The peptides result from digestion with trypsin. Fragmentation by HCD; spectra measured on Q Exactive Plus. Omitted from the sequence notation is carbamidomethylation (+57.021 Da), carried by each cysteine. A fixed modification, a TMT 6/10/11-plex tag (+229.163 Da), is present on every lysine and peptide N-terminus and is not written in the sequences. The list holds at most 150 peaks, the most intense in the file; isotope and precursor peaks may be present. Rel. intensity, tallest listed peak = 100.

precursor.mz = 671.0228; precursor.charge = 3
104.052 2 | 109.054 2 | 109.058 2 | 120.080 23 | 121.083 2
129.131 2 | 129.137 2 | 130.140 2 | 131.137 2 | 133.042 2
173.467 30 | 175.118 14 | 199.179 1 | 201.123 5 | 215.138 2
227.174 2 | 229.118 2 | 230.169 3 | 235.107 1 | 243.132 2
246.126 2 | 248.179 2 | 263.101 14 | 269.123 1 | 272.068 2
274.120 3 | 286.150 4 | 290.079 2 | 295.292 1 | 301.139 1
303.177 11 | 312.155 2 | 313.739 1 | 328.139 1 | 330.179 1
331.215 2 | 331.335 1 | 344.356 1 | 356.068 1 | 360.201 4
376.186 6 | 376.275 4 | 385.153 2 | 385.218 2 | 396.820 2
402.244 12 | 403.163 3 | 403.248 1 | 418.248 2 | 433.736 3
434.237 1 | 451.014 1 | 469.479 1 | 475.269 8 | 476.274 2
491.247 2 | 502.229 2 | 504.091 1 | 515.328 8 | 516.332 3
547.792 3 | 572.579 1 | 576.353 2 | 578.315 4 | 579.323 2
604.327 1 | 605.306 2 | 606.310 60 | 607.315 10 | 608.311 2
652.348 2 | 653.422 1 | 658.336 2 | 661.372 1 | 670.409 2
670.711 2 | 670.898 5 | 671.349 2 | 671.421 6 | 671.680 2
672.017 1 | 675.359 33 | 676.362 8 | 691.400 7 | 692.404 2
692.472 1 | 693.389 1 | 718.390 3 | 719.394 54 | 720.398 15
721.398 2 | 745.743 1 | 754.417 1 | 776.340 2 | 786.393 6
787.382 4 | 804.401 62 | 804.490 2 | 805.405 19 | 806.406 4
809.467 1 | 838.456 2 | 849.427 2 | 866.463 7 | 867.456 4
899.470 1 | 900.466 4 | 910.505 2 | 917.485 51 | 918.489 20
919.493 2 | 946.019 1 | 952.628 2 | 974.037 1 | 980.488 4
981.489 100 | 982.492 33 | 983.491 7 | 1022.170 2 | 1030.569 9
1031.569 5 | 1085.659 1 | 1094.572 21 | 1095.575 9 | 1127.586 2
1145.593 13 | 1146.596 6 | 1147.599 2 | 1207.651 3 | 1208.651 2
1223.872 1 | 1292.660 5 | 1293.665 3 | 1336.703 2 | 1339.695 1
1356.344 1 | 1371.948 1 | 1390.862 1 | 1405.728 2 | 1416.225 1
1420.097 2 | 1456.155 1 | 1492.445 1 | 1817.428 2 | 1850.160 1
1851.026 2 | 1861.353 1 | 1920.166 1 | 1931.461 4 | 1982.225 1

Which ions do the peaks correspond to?
y_1	175.118
y_2	303.177
y_3	402.244
y_4	515.328
y_5	675.359
y_6	804.401
y_7	917.485
y_8	1030.569
y_9	1145.593
y_10	1292.660
b_1	331.215
b_2	418.248
b_3	475.269
b_4	606.310
b_5	719.394
b_6	866.463
b_7	981.489
b_8	1094.572
b_9	1207.651
b_10	1336.703
y_2-NH3	286.150
y_3-NH3	385.218
y_5-NH3	658.336
y_6-H2O	786.393
y_6-NH3	787.382
y_7-H2O	899.470
y_7-NH3	900.466
y_9-H2O	1127.586
a_4	578.315
a_5	691.400
int IL-CO	199.179
int DI-CO	201.123
int LE-CO	215.138
int IL	227.174
int DI	229.118
int FD-CO	235.107
int LE	243.132
int CL-CO	246.126
int FD	263.101
int EC-H2O	272.068
int CL	274.120
int EC	290.079
int IFD	376.186
int LEC-H2O	385.153
int LEC	403.163
int ECLV	502.229
imm(M)	104.052
imm(F)	120.080
imm(C(cam))	133.042
whole tag	230.169
reporter	129.131
reporter	129.137
reporter	130.140
reporter	131.137
imm(F) M+1	121.083
y_3 M+1	403.248
b_3 M+1	476.274
y_4 M+1	516.332
a_4 M+1	579.323
b_4 M+1	607.315
y_5 M+1	676.362
a_5 M+1	692.404
b_5 M+1	720.398
b_5 M+2	721.398
y_6 M+1	805.405
y_6 M+2	806.406
y_7 M+1	918.489
y_7 M+2	919.493
b_7 M+1	982.492
b_7 M+2	983.491
y_8 M+1	1031.569
b_8 M+1	1095.575
y_9 M+1	1146.596
y_9 M+2	1147.599
b_9 M+1	1208.651
y_10 M+1	1293.665

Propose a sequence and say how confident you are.
TSGMIFDILECLVQR (confident, 99%)

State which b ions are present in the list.
b1, b2, b3, b4, b5, b6, b7, b8, b9 and b10.